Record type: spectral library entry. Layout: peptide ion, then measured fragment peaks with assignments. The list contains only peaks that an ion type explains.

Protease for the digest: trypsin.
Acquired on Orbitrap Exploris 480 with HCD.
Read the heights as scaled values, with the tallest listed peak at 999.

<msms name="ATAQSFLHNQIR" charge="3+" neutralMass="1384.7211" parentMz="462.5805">
<peak_mz>101.071 110.071 120.081 145.097 155.081 158.092 173.092 175.119 198.086 200.103 207.112 216.097 226.118 235.106 251.148 269.123 287.134 288.202 334.185 390.727 416.259 464.263 507.776 530.302 562.799 563.294 571.805 598.316 598.807 607.324 649.337 657.846 667.362 780.448 927.513 1014.544</peak_mz>
<ab>239 200 149 999 444 35 618 364 36 291 99 36 174 118 46 58 85 71 200 105 79 82 366 425 154 486 154 49 49 420 52 92 628 334 182 392</ab>
<ann>"immonium Q" "immonium H" "immonium F" "a2" "b2-H2O" "y1-NH3" "b2" "y1" "QS-H2O internal" "AQ internal" "SF-CO internal" "QS internal" "b3-H2O" "SF internal" "LH internal" "AQS-H2O internal" "AQS internal" "y2" "y5 2+" "y6 2+" "y3" "y7 2+" "y8 2+" "y4" "y9-H2O 2+" "y9-NH3 2+" "y9 2+" "y10-H2O 2+" "y10-NH3 2+" "y10 2+" "y11-NH3 2+" "y11 2+" "y5" "y6" "y7" "y8"</ann>
</msms>
Confidence: secure, 99%

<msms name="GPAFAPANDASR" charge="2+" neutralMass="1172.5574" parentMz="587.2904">
<peak_mz>120.081 127.086 155.081 158.093 175.119 198.125 226.119 240.135 333.191 365.677 416.230 444.219 578.279 730.347 801.384 948.445 1019.486</peak_mz>
<ab>66 120 200 32 189 36 282 65 38 39 132 94 35 999 383 198 114</ab>
<ann>"immonium F" "a2" "b2" "y1-NH3" "y1" "a3" "b3" "APA internal" "y3" "y7 2+" "a5" "b5" "p-H2O 2+" "y7" "y8" "y9" "y10"</ann>
</msms>
Confidence: probable, 90%